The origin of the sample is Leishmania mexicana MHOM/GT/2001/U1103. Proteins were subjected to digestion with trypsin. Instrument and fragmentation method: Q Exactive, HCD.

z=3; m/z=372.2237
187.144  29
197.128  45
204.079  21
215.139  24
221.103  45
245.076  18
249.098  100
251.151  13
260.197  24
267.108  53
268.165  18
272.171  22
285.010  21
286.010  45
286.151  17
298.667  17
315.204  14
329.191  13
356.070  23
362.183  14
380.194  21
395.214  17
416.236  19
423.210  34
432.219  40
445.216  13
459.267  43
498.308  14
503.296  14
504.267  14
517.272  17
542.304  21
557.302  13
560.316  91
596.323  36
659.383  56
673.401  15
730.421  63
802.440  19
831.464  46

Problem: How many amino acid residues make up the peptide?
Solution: It has 10 residues.

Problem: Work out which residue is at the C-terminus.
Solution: Residue: arginine (R).

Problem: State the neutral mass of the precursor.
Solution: It is 1113.649 Da, since (m/z − 1.00728) × 3 gives that value.

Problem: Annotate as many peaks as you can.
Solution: y2-H2O at 286.151 | y7 2+ at 416.236 | y3 at 432.219 | y4-H2O at 542.304 | y4 at 560.316 | y5 at 659.383 | y6 at 730.421 | y7 at 831.464

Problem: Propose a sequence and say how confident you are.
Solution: AVLTAVKQER
Confidence: firm, 99%
Alternative assignments: -